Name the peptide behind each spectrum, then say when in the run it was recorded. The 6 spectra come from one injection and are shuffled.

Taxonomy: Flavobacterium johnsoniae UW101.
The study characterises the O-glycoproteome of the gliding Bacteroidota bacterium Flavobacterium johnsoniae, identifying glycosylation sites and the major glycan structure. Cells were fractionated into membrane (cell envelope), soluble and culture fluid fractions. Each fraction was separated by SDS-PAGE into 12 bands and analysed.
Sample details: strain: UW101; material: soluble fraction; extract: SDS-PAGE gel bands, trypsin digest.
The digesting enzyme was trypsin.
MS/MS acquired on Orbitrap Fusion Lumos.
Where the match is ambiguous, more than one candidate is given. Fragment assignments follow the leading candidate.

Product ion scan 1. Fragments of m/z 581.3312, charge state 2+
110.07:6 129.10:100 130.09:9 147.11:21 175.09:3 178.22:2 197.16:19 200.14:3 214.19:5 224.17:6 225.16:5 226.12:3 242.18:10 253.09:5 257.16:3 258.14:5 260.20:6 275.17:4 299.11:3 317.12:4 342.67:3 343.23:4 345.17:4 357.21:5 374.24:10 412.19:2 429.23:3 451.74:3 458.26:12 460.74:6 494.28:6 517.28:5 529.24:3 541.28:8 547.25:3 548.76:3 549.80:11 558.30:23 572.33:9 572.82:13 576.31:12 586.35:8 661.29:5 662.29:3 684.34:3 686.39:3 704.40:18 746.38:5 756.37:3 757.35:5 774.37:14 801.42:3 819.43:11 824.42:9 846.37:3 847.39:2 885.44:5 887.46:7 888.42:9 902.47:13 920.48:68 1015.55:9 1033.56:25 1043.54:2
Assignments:
129.10	y1-H2O
130.09	y1-NH3
147.11	y1
214.19	a2
224.17	b2-H2O
225.16	b2-NH3
242.18	b2
260.20	y2
317.12	int(W[+15.9949]N)
343.23	b3
345.17	int(TDK)
357.21	y3-NH3
374.24	y3
451.74	b7²⁺
458.26	b4
460.74	y7²⁺
517.28	y8²⁺
547.25	int(TDKW[+15.9949])
558.30	y4-H2O
572.33	prec-H2O²⁺
572.82	prec-NH3²⁺
576.31	y4
586.35	b5
704.40	y5
801.42	y6-H2O
819.43	y6
885.44	b7-NH3
902.47	b7
920.48	y7
1015.55	b8
1033.56	y8
ID: KITDKW[+15.9949]NIK [90%]
Recorded at 19.3 min

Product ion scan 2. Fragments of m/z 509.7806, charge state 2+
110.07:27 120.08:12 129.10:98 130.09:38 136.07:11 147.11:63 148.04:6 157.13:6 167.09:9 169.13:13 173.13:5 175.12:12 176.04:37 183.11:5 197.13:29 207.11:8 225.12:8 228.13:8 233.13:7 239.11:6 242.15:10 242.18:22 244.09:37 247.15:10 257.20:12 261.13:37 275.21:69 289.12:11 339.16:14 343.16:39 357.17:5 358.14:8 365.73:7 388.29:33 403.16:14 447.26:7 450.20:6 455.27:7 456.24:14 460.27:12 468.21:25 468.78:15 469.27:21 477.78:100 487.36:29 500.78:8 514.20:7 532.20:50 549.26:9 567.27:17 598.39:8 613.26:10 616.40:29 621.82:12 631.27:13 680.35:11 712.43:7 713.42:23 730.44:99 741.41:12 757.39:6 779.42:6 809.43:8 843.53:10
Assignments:
129.10	y1-H2O
130.09	y1-NH3
147.11	y1
148.04	a1
176.04	b1
225.12	b2-CH4SO
228.13	int(IN)
242.18	int(IK)
244.09	int(NE)
257.20	y2-H2O
261.13	a2
275.21	y2
289.12	b2
339.16	b3-CH4SO
343.16	int(NEV)
357.17	int(INE)
365.73	y6²⁺
388.29	y3
403.16	b3
456.24	int(INEV)
468.21	b4-CH4SO
477.78	prec-CH4SO²⁺
487.36	y4
500.78	prec-H2O²⁺
514.20	b4-H2O
532.20	b4
567.27	b5-CH4SO
598.39	y5-H2O
613.26	b5-H2O
616.40	y5
631.27	b5
712.43	y6-H2O
713.42	y6-NH3
730.44	y6
843.53	y7
ID: [+27.9949]-M[+15.9949]INEVIKK [90%]
Recorded at 26.7 min

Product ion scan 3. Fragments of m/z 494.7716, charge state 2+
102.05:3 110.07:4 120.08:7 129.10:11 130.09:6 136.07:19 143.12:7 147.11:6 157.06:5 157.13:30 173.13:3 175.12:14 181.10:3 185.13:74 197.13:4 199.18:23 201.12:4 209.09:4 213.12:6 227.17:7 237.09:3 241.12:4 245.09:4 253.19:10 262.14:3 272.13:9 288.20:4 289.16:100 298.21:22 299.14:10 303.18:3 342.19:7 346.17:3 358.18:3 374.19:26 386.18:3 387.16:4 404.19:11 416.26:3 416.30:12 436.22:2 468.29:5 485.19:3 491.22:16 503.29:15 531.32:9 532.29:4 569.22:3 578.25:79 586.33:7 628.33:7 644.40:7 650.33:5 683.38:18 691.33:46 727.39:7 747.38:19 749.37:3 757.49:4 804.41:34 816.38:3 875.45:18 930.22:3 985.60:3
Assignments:
157.13	a2
173.13	int(IS-CO)
175.12	y1
185.13	b2
199.18	int(LI-CO)
201.12	int(IS)
227.17	int(LI)
272.13	y2-NH3
289.16	y2
298.21	b3
346.17	y6²⁺
386.18	y3-H2O
387.16	y3-NH3
404.19	y3
491.22	y4
578.25	y5
691.33	y6
804.41	y7
875.45	y8
ID: IALISSN[+0.9840]NR [99%]
Recorded at 28.9 min

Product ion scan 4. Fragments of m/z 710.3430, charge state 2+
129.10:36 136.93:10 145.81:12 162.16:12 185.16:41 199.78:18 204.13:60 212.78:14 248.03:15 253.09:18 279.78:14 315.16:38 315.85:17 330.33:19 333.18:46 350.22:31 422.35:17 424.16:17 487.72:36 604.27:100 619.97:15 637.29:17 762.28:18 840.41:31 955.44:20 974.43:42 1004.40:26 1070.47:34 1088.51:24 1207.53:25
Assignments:
129.10	y1-H2O
185.16	a2
204.13	y2
253.09	int(HD)
315.16	y3-H2O
333.18	y3
350.22	b3
487.72	b8²⁺
604.27	y10²⁺
637.29	b11²⁺
840.41	y7
955.44	y8
974.43	b8
1070.47	y9
1207.53	y10
ID: LVHDN[+0.9840]HEQIEGK [98%]
Recorded at 18.9 min

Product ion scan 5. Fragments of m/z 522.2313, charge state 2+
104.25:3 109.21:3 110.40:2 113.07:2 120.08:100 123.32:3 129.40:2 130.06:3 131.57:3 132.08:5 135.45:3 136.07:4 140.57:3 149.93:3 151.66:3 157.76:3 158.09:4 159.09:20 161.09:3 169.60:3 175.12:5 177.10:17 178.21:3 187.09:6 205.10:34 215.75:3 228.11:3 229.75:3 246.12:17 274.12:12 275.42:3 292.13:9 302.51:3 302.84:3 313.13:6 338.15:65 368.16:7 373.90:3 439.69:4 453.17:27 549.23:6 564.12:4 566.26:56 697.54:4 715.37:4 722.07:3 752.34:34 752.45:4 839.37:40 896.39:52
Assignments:
120.08	immonium F
158.09	y1-NH3
159.09	immonium W
175.12	y1
177.10	a2
187.09	b2-H2O
205.10	b2
274.12	b3-H2O
292.13	b3
338.15	y2
368.16	y5-NH3²⁺
439.69	y7-H2O²⁺
453.17	y3
549.23	y4-NH3
566.26	y4
752.34	y5
839.37	y6
896.39	y7
ID: FGSWLDM[+31.9898]R [90%]
Recorded at 33.7 min

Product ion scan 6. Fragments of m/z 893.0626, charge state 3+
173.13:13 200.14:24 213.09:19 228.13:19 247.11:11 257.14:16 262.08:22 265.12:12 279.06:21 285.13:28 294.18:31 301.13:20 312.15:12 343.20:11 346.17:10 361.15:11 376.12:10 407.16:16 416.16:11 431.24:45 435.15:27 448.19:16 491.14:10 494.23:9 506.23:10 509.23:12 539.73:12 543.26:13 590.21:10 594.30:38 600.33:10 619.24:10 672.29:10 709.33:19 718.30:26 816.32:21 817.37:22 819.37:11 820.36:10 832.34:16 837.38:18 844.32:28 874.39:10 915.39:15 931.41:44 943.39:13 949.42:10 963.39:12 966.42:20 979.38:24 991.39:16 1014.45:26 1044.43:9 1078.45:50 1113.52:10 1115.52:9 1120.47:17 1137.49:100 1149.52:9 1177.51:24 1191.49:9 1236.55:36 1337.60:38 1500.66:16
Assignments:
213.09	int(PD)
247.11	int(YT-H2O)
257.14	int(HF-CO)
262.08	int(GGM[+15.9949])
265.12	int(YT)
279.06	int(DM[+31.9898])
285.13	int(HF)
294.18	y2
301.13	int(YH)
312.15	int(PDV)
343.20	b3
361.15	int(VGGM[+15.9949])
376.12	int(DM[+31.9898]P)
407.16	int(KDM[+31.9898])
416.16	int(DYH)
431.24	y3
448.19	int(YHF)
491.14	int(DM[+31.9898]PD)
506.23	b4
539.73	b10²⁺
594.30	y4
709.33	y5
718.30	b6
817.37	b7
819.37	y6-H2O
820.36	y6-NH3
837.38	y6
874.39	b8
931.41	b9
966.42	y7
1014.45	b10-CH4SO
1078.45	b10
1113.52	b11-CH4SO
1120.47	y9-NH3
1137.49	y9
1149.52	a11
1177.51	b11
1236.55	y10
1337.60	y11
1500.66	y12
ID: VKDM[+31.9898]PDVGGM[+15.9949]VYTVGNEQDYHFK [90%]
Recorded at 29.2 min